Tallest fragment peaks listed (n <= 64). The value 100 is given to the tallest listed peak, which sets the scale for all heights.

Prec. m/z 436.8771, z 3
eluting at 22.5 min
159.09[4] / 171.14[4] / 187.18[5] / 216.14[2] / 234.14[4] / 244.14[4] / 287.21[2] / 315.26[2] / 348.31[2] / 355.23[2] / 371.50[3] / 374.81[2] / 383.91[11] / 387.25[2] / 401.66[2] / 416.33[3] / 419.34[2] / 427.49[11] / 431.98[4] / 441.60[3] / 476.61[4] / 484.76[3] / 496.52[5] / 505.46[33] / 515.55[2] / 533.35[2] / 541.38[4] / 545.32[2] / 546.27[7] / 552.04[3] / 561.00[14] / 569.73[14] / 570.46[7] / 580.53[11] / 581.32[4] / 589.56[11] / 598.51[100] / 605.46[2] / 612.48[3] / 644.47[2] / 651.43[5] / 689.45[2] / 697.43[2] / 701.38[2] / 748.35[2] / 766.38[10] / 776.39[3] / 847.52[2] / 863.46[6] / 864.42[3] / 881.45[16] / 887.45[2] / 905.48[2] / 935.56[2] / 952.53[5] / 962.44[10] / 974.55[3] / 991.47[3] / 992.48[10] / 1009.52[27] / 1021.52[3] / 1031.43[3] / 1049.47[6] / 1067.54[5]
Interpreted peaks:
- y2 +SK, 234.14
- y3 +N, 348.31
- y5 +RF, 651.43
- y6 +D, 766.38
- y6 2+, 383.91
- y7 +D, 881.45
- y8 +A, 952.53
- y9 +G, 1009.52
- y9 2+, 505.46
- y10 2+ +E, 569.73
- y11 2+ +G, 598.51
- b2 +IG, 171.14
- y2-H2O, 216.14
- y7-H2O, 863.46
- y9-H2O, 991.47
- y9-NH3, 992.48
- y10-H2O 2+, 561.00
- y11-H2O 2+, 589.56
Possible identities:
1) IGEGADDRFNSK | near certain
Formula: C54H85N17O21
Explained intensity: 63%
Observed mass: 1307.609 Da

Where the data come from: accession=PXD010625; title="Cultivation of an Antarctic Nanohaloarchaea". Recorded for this sample: run type: fraction series; organism: Candidatus Nanohaloarchaeum antarcticus with Halorubrum lacusprofundi (enrichment co-culture); material: cells (whole cell protein extract); extract: SDS-PAGE gel slice, in-gel trypsin digest; fraction: gel slice below 52 kDa. Enzyme used for proteolysis: trypsin. Mass spectrometer used: Orbitrap Fusion Lumos. MS2 resolution: low (0.5 m/z tolerance).